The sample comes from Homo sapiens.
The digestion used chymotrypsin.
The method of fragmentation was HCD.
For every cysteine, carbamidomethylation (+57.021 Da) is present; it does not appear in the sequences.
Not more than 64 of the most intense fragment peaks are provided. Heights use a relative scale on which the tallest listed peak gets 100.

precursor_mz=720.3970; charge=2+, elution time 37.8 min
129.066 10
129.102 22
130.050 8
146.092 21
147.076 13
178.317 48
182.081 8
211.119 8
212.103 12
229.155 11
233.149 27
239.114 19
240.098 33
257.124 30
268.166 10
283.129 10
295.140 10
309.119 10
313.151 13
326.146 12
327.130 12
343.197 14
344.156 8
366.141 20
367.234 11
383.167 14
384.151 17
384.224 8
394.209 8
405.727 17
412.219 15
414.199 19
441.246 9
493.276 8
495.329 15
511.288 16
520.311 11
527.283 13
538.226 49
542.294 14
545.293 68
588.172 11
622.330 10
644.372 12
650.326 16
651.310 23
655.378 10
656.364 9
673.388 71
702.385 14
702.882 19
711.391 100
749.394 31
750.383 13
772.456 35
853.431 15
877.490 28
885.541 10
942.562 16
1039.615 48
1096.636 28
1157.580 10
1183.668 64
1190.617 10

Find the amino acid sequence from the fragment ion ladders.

Precursor m/z = 720.3970, charge = 2+, neutral mass = 1438.779 Da.

We read the y series from the C-terminus, starting from water plus a proton (19.018):
y2 233.149: +214.131 = possibly L/I + T
y? 545.293: +312.144 = a gap of unknown composition
y? 673.388: +128.095 = K
y? 772.456: +99.068 = V
y? 885.541: +113.085 = L/I
y? 942.562: +57.021 = G
y? 1039.615: +97.053 = P
y? 1096.636: +57.021 = G
y? 1183.668: +87.032 = S
Gap between the last y ion and the whole peptide (MH+): 256.12 = maybe Q + Q

b series read N-terminus first; origin at a proton (1.007):
b2 257.124: +256.117 = maybe Q + Q
b3 344.156: +87.032 = S

These singly charged ions give only part of the sequence: [256.117 Da]SGPGLVK[312.144 Da][214.131 Da]. Any L could be I.

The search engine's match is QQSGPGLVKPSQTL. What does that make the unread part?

256.117: QQ, 256.117 by calculation
312.144: PSQ, 312.143 by calculation
214.131: TL, 214.132 by calculation
The peptide's calculated mass is 1438.778 Da.

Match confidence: 0.99
Matched peaks: 711.391 -> precursor-H2O++; 673.388 -> y6; 545.293 -> y5; 1183.668 -> y12; 538.226 -> b6-NH3; 1039.615 -> y10; 772.456 -> y7; 240.098 -> b2-NH3; 749.394 -> b8-H2O; 257.124 -> b2; 877.490 -> b9-H2O; 1096.636 -> y11; 233.149 -> y2; 651.310 -> b7-NH3; 414.199 -> int(PSQT); 239.114 -> b2-H2O; 384.151 -> b4-NH3; 650.326 -> b7-H2O; 942.562 -> y9; 495.329 -> int(PGLVK); 343.197 -> y3-H2O; 383.167 -> b4-H2O; 750.383 -> b8-NH3; 527.283 -> y5-H2O; 313.151 -> int(PSQ); 327.130 -> b3-NH3; 326.146 -> b3-H2O; 212.103 -> int(GPG); 520.311 -> y10++; 367.234 -> int(PGLV); 1190.617 -> b12-NH3; 885.541 -> y8; 268.166 -> int(PGL); 295.140 -> int(PSQ-H2O); 655.378 -> y6-H2O; 656.364 -> y13++; 441.246 -> int(KPSQ); 344.156 -> b3